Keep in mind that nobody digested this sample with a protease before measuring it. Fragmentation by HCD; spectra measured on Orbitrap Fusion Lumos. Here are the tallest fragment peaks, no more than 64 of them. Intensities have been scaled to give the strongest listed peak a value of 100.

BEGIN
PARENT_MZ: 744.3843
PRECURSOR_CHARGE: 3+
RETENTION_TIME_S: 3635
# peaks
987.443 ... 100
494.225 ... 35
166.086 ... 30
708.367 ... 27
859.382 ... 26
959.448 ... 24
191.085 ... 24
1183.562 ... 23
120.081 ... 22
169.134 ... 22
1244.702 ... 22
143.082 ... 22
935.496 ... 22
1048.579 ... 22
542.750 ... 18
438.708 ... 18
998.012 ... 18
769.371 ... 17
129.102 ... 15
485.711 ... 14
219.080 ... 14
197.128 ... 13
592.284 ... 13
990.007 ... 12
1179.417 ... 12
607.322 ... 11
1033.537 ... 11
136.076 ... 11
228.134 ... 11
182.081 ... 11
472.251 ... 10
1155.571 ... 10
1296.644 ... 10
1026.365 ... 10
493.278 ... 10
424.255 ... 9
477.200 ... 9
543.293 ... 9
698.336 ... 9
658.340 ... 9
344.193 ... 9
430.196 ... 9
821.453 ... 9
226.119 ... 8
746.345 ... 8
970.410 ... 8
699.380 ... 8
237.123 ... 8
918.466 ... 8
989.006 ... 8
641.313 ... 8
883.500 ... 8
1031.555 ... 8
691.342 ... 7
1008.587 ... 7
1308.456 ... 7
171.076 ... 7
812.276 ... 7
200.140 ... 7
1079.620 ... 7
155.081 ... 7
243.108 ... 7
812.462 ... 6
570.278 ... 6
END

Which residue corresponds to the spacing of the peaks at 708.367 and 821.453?
gap=113.086; residue=leucine or isoleucine (L/I); residue mass=113.084

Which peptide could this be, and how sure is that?
SMANRGQNQPVLNITNKQAF
Match confidence: 99%

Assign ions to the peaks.
987.443 [b(9)], 494.225 [b(9)++], 166.086 [y(1)], 708.367 [y(6)], 859.382 [b(8)], 959.448 [a(9)], 191.085 [a(2)], 1183.562 [b(11)], 120.081 [Imm-F], 169.134 [internal-PV-CO], 1244.702 [y(11)], 935.496 [y(8)], 1048.579 [y(9)], 542.750 [b(10)++], 998.012 [b(18)++], 485.711 [b(9)-NH3++], 219.080 [b(2)], 197.128 [internal-PV], 592.284 [b(11)++], 607.322 [y(5)], 1033.537 [b(19)++], 228.134 [internal-LN], 472.251 [internal-TNKQ], 1155.571 [a(11)], 1296.644 [b(12)], 493.278 [y(4)], 424.255 [internal-PVLN], 344.193 [internal-TNK], 430.196 [b(8)++], 821.453 [y(7)], 226.119 [internal-QP], 970.410 [b(9)-NH3], 237.123 [y(2)], 918.466 [y(8)-NH3], 989.006 [b(18)-H2O++], 1031.555 [y(9)-NH3], 691.342 [y(6)-NH3], 200.140 [internal-LN-CO], 243.108 [internal-QN]

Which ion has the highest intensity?
The peak at m/z 987.443 is assigned to b(9), which represents the first 9 residues (SMANRGQNQ), charge 1+.

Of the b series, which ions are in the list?
b2, b8, b9, b10, b11, b12, b18 and b19.

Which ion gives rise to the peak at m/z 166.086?
m/z 166.086 corresponds to y(1), i.e. the last residue (F), charge 1+.